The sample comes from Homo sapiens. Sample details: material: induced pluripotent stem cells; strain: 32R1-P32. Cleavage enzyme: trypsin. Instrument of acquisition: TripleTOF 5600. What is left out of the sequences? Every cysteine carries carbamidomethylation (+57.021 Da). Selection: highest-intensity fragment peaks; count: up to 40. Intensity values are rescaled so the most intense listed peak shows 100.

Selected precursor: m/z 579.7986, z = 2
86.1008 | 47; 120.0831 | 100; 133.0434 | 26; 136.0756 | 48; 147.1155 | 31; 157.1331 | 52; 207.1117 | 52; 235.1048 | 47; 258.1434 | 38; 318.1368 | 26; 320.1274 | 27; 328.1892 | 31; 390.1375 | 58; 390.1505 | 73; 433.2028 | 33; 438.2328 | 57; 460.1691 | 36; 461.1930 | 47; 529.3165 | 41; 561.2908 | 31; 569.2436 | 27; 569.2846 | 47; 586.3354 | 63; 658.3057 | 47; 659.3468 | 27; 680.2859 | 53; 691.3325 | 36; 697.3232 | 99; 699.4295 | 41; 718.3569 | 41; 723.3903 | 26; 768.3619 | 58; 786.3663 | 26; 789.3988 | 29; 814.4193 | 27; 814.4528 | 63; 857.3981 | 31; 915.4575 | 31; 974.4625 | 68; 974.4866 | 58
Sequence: ALCDLGPWVK (confident)
Modifications: only the fixed ones | Elemental formula: C53H83N13O14S | Calculated mass: 1157.5903 Da | Precursor error: -6.6 ppm | Backbone bonds with an ion: 6 of 9 | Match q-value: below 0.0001 | Protein: Vitamin K epoxide reductase complex subunit 1-like protein 1 (VKORC1L1, Q8N0U8) | Protein positions: 48-57 | Residues the ladder does not order: A1-L2, P7-V9
Explained peaks:
ion	m/z
C(cam) immonium	133.0434
y(1)	147.1155
a(2)	157.1331
y(4)	529.3165
y(5)	586.3354
y(6)	699.4295
y(7)	814.4528
y(8)	974.4866